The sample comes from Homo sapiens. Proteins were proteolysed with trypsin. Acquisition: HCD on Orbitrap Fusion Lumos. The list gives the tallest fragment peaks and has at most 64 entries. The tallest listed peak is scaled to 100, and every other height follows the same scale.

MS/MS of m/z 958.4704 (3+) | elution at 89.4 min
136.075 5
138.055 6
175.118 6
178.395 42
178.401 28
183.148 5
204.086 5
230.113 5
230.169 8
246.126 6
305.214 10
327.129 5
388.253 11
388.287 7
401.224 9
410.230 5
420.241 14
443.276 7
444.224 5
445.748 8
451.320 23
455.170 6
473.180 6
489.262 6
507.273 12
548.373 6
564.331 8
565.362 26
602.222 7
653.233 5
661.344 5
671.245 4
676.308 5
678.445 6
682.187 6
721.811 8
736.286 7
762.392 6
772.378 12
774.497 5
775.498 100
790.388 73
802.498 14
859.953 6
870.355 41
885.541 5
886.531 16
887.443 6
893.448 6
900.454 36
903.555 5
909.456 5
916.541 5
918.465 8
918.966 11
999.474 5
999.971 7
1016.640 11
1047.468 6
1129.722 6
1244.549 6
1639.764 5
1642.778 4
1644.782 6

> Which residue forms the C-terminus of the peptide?
Lysine [K].

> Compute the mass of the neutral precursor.
A neutral mass of 2872.389 Da follows from (m/z − 1.00728) × 3.

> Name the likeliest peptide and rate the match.
[TMTpro]-DSPGEPC[Carbamidomethyl]S[Phospho]QEC[Carbamidomethyl]IILQPLNK[TMTpro] - secure, 99%

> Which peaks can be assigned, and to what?
305.21 is intact tag, 388.25 is y4 2+, 420.24 is b1, 451.32 is y1, 489.26 is b2-H2O, 507.27 is b2, 565.36 is y2, 661.34 is b4, 678.45 is y3, 682.19 is int. PC[Carbamidomethyl]S[Phospho]QE, 762.39 is a5, 772.38 is b5-H2O, 775.50 is y4, 790.39 is b5, 886.53 is y5-NH3, 887.44 is b6, 903.56 is y5, 1016.64 is y6, 1047.47 is b7, 1129.72 is y7, 1244.55 is b9-H3PO4

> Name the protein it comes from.
DNA endonuclease RBBP8 (RBBP8, Q99708), residues 548 to 566.